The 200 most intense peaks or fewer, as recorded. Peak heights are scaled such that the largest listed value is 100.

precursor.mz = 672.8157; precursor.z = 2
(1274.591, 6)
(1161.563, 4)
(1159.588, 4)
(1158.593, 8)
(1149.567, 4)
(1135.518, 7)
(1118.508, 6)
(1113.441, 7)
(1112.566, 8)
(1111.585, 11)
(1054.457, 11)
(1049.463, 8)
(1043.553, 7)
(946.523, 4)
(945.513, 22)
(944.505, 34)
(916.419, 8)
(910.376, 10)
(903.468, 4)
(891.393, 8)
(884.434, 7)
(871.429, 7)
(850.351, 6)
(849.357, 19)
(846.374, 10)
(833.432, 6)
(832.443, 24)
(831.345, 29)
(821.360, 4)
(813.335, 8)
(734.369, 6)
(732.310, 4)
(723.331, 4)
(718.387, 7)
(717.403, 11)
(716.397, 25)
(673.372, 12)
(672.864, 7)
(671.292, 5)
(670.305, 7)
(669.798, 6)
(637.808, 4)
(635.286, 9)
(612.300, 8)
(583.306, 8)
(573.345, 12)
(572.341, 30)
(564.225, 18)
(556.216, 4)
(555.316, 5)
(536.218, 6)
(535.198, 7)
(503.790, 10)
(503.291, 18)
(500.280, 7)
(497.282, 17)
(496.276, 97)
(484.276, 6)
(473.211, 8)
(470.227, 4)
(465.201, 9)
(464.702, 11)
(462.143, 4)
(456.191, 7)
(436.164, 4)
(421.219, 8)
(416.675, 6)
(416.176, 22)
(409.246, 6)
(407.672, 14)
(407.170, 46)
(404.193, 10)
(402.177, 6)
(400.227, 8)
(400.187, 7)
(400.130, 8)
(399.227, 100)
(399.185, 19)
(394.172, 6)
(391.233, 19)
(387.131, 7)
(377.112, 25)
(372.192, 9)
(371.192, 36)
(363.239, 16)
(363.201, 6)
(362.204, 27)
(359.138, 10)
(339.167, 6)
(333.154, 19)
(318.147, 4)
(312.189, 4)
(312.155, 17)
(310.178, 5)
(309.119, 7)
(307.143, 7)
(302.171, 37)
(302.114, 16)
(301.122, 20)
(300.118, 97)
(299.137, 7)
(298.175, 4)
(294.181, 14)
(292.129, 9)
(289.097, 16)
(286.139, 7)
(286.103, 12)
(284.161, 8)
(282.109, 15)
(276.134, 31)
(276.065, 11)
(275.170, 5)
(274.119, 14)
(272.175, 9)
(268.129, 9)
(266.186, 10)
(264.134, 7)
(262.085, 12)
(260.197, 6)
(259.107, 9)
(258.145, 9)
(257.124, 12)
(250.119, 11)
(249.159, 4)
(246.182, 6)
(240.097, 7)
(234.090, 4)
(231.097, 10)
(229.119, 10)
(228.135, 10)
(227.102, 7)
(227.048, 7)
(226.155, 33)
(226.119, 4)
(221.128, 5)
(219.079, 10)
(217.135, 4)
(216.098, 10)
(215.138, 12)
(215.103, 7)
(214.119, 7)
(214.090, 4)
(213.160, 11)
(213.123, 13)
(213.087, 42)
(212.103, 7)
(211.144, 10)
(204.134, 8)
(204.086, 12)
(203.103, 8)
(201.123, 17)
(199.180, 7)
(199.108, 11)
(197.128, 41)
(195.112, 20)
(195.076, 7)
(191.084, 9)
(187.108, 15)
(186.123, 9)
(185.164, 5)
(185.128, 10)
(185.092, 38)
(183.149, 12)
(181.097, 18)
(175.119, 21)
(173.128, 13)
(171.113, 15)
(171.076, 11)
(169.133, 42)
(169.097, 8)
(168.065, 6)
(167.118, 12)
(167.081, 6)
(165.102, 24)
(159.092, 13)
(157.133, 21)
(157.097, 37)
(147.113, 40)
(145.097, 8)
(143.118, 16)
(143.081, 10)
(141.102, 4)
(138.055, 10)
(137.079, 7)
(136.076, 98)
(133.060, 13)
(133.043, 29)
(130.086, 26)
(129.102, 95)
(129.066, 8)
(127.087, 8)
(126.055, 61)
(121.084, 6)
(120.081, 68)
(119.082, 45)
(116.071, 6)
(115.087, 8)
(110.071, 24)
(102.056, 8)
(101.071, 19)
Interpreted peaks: 302.17 y3, 399.23 y4, 496.28 y5, 583.31 y6, 276.13 b2, 333.15 b3, 404.19 b4, 564.23 b5, 849.36 b8, 187.11 y2-H2O, 284.16 y3-H2O, 259.11 b2-NH3, 831.35 b8-H2O, 821.36 a8, 101.07 imm Q, 120.08 imm F, 133.04 imm C(cam), 121.08 imm F isotope, 400.23 y4 isotope, 497.28 y5 isotope
Proposed peptide: FQGAC[Carbamidomethyl]PTSPPPVS
Estimated confidence: almost certain, 99%
Mods: carbamidomethylation on C5 | Precursor error: -0.8 ppm | Backbone bonds with an ion: 8 of 12 | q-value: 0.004 | Protein: Mucin-5B (MUC5B, Q9HC84) | Location: 4982-4994 | Taxon: Homo sapiens | Observed mass: 1343.617 Da | Termini: one end was not made by the enzyme | Order not fixed by the main ion series: F1-Q2, P6-T7, P11-S13

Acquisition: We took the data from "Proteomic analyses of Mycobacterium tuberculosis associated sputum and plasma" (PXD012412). Species in the dataset: Mycobacterium tuberculosis and Homo sapiens. The sample: extract: FASP tryptic digest. The digestion used trypsin. Mass spectrometer: Q Exactive. Fragmentation method: HCD.